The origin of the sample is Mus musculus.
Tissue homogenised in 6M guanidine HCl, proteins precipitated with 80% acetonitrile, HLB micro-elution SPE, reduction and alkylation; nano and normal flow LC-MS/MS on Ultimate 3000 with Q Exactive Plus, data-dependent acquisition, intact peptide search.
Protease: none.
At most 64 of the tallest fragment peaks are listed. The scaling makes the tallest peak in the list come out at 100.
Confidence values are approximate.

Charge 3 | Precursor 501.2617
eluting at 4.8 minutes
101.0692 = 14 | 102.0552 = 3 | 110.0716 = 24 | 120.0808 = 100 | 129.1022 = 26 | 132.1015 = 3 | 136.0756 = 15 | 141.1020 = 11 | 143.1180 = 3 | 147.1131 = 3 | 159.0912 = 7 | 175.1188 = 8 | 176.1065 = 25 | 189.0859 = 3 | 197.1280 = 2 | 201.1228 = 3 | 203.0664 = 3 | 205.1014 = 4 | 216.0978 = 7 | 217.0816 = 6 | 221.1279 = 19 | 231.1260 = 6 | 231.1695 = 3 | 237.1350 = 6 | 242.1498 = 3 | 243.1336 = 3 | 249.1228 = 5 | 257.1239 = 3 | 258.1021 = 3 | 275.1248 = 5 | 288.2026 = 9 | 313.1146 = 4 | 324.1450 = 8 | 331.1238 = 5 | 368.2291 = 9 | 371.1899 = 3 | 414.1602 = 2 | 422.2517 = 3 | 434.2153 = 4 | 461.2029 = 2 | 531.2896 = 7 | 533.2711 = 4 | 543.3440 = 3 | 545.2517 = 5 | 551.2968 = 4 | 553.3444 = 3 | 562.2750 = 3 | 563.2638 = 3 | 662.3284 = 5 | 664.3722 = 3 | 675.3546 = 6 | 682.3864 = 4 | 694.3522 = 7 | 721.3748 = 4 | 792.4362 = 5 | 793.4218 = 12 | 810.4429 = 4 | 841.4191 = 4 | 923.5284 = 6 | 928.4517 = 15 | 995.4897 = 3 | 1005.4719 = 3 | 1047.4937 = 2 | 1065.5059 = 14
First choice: FTDSQLQEGKHVI (almost certain)
Formula: C66H104N18O22
Theoretical neutral mass: 1500.7573 Da
Mass error: +4.0 ppm
Share of listed intensity explained: 46%
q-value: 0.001
Protein: Transgelin (Tagln, P37804)
Location: 163-175
Residues whose order the peaks leave open: F1-T2, D3-Q5, G9-K10
Fragment annotation: 120.0808 = F immonium; 110.0716 = H immonium; 221.1279 = a2; 101.0692 = Q immonium; 793.4218 = y7-NH3; 368.2291 = y3; 923.5284 = y8; 249.1228 = b2; 331.1238 = int. DSQ; 792.4362 = y7-H2O; 682.3864 = y6; 313.1146 = int. DSQ-H2O; 810.4429 = y7; 132.1015 = y1; 102.0552 = E immonium; 231.1695 = y2; 371.1899 = int. LQE; 422.2517 = int. GKHV; 553.3444 = y5; 664.3722 = y6-H2O